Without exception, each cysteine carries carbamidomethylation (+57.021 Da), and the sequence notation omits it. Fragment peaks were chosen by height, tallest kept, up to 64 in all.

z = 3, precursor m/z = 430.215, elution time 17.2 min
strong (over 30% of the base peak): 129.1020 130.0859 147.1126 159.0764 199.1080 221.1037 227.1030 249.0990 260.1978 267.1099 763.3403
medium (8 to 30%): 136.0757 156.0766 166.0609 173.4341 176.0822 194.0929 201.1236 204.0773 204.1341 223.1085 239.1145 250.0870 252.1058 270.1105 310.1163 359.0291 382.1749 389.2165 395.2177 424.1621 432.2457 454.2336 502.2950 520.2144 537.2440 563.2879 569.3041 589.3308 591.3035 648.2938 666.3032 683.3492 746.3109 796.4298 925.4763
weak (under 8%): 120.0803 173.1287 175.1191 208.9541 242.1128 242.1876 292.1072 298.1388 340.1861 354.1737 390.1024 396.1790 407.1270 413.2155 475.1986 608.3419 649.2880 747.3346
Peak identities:
147.11,y1 +K
260.20,y2 +I
432.25,y4 +GD
569.30,y5 +H
683.35,y6 +N
796.43,y7 +I
925.48,y8 +E
267.11,b2 +EH
129.10,y1-H2O
130.09,y1-NH3
242.19,y2-H2O
454.23,y8-H2O^2
249.10,b2-H2O
475.20,b4-H2O
239.11,a2
310.12,internal HGD
340.19,internal PEI
Ranked matches:
1) EHPEINHGDIK [99%]
Modified residues: none
Protein match: Peptidase T (pepT, D5RBK8)
Taxon: Fusobacterium nucleatum
Measured neutral mass: 1287.623 Da
Order not shown by the fragments: E1-H2, G8-D9

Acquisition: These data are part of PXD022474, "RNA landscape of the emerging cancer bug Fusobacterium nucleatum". Taxon: Fusobacterium nucleatum subsp. nucleatum ATCC 23726. The sample: strain: ATCC 23726. Cleavage enzyme: trypsin. The instrument in this experiment was Orbitrap Fusion; ions were fragmented by HCD.